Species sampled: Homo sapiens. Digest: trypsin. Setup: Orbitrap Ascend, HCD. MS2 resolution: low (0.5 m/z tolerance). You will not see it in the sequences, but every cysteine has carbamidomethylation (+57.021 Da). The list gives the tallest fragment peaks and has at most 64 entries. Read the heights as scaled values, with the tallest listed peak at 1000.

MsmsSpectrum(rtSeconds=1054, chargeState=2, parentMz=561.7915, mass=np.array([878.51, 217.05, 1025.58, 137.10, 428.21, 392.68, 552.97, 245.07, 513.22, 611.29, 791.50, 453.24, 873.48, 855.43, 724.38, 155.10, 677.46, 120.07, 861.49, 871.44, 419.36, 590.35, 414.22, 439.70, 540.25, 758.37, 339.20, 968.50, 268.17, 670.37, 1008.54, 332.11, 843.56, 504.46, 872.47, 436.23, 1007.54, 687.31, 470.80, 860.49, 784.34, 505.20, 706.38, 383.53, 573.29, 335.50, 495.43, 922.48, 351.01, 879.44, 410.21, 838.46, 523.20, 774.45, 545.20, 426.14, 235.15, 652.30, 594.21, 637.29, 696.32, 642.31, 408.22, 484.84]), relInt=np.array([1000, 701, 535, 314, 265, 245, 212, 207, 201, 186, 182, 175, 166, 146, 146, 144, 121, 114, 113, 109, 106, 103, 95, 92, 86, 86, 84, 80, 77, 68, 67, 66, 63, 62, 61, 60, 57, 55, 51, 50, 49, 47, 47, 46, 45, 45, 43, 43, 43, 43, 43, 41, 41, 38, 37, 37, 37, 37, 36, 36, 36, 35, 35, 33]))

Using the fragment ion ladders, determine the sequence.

The neutral mass of the precursor (m/z 561.7915, 2+) is 1121.568 Da.

y ladder, starting at 19.018 for water plus a proton, read from the C-terminus:
y 155.10: +136.08 = residues left unassigned
y 268.17: +113.07 = L/I
y 453.24: +185.07 = a gap consistent with A + N, or G + K/Q
y 590.35: +137.11 = H
y 677.46: +87.11 = S
y 791.50: +114.04 = N
y 878.51: +87.01 = S
y 1025.58: +147.07 = F
Difference between MH+ and the last y ion: 97.00 = P

Reading from the N-terminal end, the b series starts at a proton (1.007):
b2 245.07: +244.06 = a gap consistent with D + E, or F + P, or L/I + M, or M(+15.99) + P
b3 332.11: +87.04 = S
b 670.37: +338.26 = residues left unassigned
b 784.34: +113.97 = N
b 855.43: +71.09 = A
b 968.50: +113.07 = L/I
From the last b ion to the whole peptide (MH+, less water): 136.07 = residues left unassigned

Combined: PFSNSHNAL[gap 136.08]. These steps give only the mass of each gap. Each L may be isoleucine.

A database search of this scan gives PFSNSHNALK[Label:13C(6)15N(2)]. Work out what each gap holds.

- K[Label:13C(6)15N(2)]: calculated 136.109, observed 136.08
The peptide's calculated mass is 1121.571 Da.

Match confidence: high, 99%
Ions assigned:
mz,ion
120.07,immonium F
137.10,y1-H2O
155.10,y1
217.05,a2
245.07,b2
268.17,y2
332.11,b3
339.20,y3 or y6++
392.68,b7++
428.21,b4-H2O
436.23,y4-NH3
439.70,y8++
453.24,y4
513.22,y9++
552.97,prec-H2O++
573.29,y5-NH3
590.35,y5
642.31,a6
652.30,b6-H2O
670.37,b6
677.46,y6
774.45,y7-NH3
784.34,b7
791.50,y7
838.46,b8-NH3
855.43,b8
860.49,y8-H2O
861.49,y8-NH3
878.51,y8
879.44,y8 13C
968.50,b9
1007.54,y9-H2O
1008.54,y9-NH3
1025.58,y9